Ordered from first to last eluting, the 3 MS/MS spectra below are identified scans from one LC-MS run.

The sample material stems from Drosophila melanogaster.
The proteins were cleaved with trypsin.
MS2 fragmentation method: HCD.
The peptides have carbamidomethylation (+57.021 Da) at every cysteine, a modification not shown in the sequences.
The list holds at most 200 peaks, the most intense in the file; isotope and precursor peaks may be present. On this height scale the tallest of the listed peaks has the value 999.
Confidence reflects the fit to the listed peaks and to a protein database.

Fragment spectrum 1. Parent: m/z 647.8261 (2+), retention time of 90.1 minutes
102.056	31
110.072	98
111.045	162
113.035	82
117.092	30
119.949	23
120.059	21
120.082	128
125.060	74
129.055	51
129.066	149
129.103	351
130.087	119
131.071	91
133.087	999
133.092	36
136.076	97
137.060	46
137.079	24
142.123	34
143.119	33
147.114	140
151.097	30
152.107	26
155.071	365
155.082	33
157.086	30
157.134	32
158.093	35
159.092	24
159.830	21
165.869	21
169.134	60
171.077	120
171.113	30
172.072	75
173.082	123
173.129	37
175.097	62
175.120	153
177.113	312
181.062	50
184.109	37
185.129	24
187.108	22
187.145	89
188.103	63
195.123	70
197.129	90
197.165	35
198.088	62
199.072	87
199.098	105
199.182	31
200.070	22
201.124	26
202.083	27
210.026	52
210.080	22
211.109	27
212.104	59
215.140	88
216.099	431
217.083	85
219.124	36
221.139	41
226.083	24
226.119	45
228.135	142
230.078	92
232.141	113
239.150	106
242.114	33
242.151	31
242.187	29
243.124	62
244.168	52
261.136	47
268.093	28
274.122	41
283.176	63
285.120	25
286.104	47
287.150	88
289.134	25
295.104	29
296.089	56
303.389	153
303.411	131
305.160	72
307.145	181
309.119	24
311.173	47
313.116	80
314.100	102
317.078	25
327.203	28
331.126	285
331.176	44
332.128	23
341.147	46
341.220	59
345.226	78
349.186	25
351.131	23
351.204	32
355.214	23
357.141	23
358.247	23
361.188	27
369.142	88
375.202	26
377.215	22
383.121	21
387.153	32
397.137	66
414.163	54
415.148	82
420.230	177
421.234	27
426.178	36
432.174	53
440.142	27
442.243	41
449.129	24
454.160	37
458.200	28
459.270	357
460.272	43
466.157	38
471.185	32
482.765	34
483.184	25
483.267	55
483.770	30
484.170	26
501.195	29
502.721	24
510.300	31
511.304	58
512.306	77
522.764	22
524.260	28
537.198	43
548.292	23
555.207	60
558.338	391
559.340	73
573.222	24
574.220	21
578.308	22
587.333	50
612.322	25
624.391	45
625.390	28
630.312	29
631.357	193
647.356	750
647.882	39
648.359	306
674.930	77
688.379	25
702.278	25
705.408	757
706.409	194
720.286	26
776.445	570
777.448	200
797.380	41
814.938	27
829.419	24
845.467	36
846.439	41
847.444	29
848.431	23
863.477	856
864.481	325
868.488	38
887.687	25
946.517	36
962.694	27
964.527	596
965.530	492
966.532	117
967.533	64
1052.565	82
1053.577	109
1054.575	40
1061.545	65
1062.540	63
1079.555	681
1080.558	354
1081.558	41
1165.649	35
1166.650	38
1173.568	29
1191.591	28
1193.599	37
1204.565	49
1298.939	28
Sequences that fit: {"TNDTSAFVNLGR": 0.99}
Annotated peaks: {"120.08": "immonium F", "143.12": "int LG-CO", "158.09": "y(1)-NH3", "171.11": "int LG", "175.12": "y(1)", "188.10": "a(2)", "198.09": "b(2)-H2O", "199.07": "b(2)-NH3", "202.08": "int ND-CO", "216.10": "b(2)", "217.08": "int DT", "228.14": "int NL", "230.08": "int ND", "232.14": "y(2)", "313.12": "b(3)-H2O", "314.10": "b(3)-NH3", "327.20": "int VNL", "331.13": "b(3)", "332.13": "b(3) 13C", "345.23": "y(3)", "361.19": "int FVN", "414.16": "b(4)-H2O", "415.15": "b(4)-NH3", "432.17": "b(4)", "442.24": "y(4)-NH3", "459.27": "y(4)", "460.27": "y(4) 13C", "482.77": "y(9)++", "501.20": "b(5)-H2O", "558.34": "y(5)", "559.34": "y(5) 13C", "573.22": "b(6)-NH3", "688.38": "y(6)-NH3", "705.41": "y(6)", "706.41": "y(6) 13C", "720.29": "b(7)-NH3", "776.45": "y(7)", "777.45": "y(7) 13C", "845.47": "y(8)-H2O", "863.48": "y(8)", "864.48": "y(8) 13C", "946.52": "y(9)-H2O", "964.53": "y(9)", "965.53": "y(9) 13C", "966.53": "y(9) 13C2", "967.53": "y(9) 13C3", "1061.55": "y(10)-H2O", "1062.54": "y(10)-H2O 13C", "1079.56": "y(10)", "1080.56": "y(10) 13C", "1081.56": "y(10) 13C2", "1193.60": "y(11)"}

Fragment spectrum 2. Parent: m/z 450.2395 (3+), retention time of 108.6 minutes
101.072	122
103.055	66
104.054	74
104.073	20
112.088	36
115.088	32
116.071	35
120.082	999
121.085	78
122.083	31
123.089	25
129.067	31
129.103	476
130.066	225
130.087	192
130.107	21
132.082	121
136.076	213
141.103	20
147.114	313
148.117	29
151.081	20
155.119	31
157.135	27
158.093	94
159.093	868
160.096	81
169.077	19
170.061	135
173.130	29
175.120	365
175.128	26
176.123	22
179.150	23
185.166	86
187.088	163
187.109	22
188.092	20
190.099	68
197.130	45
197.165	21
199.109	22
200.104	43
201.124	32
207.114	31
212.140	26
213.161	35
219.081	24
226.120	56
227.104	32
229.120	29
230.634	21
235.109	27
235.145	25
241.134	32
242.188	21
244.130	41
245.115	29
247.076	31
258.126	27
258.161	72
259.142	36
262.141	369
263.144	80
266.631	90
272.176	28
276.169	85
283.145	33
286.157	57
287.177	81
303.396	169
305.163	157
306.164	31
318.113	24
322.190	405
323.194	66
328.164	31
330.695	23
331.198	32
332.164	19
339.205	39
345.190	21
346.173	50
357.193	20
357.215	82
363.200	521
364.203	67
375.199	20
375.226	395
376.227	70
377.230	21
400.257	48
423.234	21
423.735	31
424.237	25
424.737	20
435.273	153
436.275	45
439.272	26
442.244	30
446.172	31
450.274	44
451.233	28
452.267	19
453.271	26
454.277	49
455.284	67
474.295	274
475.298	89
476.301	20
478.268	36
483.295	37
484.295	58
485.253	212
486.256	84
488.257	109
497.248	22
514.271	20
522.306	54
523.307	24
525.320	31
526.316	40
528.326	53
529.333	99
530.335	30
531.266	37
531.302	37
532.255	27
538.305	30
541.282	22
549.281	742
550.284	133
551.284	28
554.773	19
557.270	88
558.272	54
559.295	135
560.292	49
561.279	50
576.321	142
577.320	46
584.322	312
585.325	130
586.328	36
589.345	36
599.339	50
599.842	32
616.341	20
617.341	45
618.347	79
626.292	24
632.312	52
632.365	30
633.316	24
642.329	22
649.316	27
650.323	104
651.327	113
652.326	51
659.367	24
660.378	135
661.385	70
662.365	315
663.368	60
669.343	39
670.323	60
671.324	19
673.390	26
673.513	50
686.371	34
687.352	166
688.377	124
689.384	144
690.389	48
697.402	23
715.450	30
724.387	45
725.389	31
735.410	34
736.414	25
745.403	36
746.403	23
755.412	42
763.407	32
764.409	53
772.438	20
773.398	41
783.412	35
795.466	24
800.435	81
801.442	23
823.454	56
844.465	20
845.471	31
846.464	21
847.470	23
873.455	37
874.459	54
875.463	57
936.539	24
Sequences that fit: {"KLDMAQLWSTR": 0.85, "KDLMAQLWSTR": 0.05}
These differ by one swap of neighbours.
Annotated peaks, assuming the first: {"101.07": "immonium Q", "104.05": "immonium M", "112.09": "immonium R-NH3", "158.09": "y(1)-NH3", "159.09": "immonium W", "160.10": "immonium W 13C", "175.12": "y(1)", "176.12": "y(1) 13C", "242.19": "b(2)", "259.14": "y(2)-NH3", "266.63": "y(4)-NH3++", "276.17": "y(2)", "318.11": "int DMA", "339.21": "b(3)-H2O", "345.19": "y(3)-H2O", "346.17": "y(3)-NH3", "357.22": "b(3)", "363.20": "y(3)", "364.20": "y(3) 13C", "446.17": "int DMAQ", "485.25": "b(8)-NH3++", "488.26": "b(4)", "531.27": "y(4)-H2O", "531.30": "a(5)", "532.26": "y(4)-NH3", "541.28": "b(5)-H2O", "549.28": "y(4)", "550.28": "y(4) 13C", "551.28": "y(4) 13C2", "559.30": "b(5)", "662.37": "y(5)", "663.37": "y(5) 13C", "669.34": "b(6)-H2O", "670.32": "b(6)-NH3", "671.32": "b(6)-NH3 13C", "687.35": "b(6)", "772.44": "a(7)", "773.40": "y(6)-NH3", "783.41": "b(7)-NH3", "800.44": "b(7)", "801.44": "b(7) 13C"}

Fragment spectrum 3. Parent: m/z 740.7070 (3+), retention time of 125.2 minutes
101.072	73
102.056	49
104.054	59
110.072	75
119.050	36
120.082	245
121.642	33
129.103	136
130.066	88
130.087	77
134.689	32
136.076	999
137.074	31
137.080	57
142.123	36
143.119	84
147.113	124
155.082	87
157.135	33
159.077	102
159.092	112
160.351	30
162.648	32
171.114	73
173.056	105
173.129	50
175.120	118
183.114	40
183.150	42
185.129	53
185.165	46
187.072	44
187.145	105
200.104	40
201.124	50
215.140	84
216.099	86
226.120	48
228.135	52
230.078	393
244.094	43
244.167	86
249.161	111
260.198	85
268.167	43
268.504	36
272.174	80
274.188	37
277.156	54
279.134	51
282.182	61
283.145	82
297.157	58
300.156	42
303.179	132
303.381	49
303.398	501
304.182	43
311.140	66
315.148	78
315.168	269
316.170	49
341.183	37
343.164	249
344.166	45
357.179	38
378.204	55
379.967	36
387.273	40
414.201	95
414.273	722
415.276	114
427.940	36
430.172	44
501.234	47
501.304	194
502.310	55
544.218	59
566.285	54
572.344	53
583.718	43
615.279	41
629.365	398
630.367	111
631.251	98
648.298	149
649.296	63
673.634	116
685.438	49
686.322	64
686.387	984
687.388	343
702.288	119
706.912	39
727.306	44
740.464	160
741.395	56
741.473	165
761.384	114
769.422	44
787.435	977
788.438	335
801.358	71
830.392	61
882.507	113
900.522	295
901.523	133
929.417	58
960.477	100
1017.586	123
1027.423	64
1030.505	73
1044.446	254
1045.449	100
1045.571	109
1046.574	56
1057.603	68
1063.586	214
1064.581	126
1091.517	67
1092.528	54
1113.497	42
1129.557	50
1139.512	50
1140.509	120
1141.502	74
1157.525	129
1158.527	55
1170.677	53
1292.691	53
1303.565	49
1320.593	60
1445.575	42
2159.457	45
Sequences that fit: {"DGGIASNWQDIYLTGGASPGIK": 0.99}
Annotated peaks: {"101.07": "immonium Q", "129.10": "y(1)-H2O", "130.09": "y(1)-NH3", "136.08": "immonium Y", "137.08": "immonium Y 13C", "143.12": "int GI-CO", "147.11": "y(1)", "155.08": "int PG", "157.14": "int IA-CO", "159.08": "int AS", "159.09": "immonium W", "171.11": "int GI", "173.06": "b(2)", "185.13": "int IA", "187.15": "int LT-CO", "215.14": "int LT", "216.10": "int TGG", "228.14": "int GGI", "230.08": "b(3)", "244.09": "int QD", "249.16": "int IY-CO", "260.20": "y(2)", "268.17": "int PGI", "277.16": "int IY", "315.15": "int WQ", "315.17": "a(4)", "316.17": "a(4) 13C", "343.16": "b(4)", "344.17": "b(4) 13C", "357.18": "int QDI", "378.20": "int YLT", "414.20": "b(5)", "414.27": "y(4)", "415.28": "y(4) 13C", "430.17": "int WQD", "501.23": "b(6)", "501.30": "y(5)", "502.31": "y(5) 13C", "544.22": "int NWQD", "572.34": "y(6)", "615.28": "b(7)", "629.37": "y(7)", "630.37": "y(7) 13C", "686.39": "y(8)", "687.39": "y(8) 13C", "769.42": "y(9)-H2O", "787.44": "y(9)", "788.44": "y(9) 13C", "801.36": "b(8)", "882.51": "y(10)-H2O", "900.52": "y(10)", "901.52": "y(10) 13C", "929.42": "b(9)", "1027.42": "b(10)-NH3", "1044.45": "b(10)", "1045.45": "b(10) 13C", "1045.57": "y(11)-H2O", "1046.57": "y(11)-H2O 13C", "1063.59": "y(11)", "1064.58": "y(11) 13C", "1139.51": "b(11)-H2O", "1140.51": "b(11)-NH3", "1157.53": "b(11)", "1158.53": "b(11) 13C", "1303.57": "b(12)-NH3", "1320.59": "b(12)"}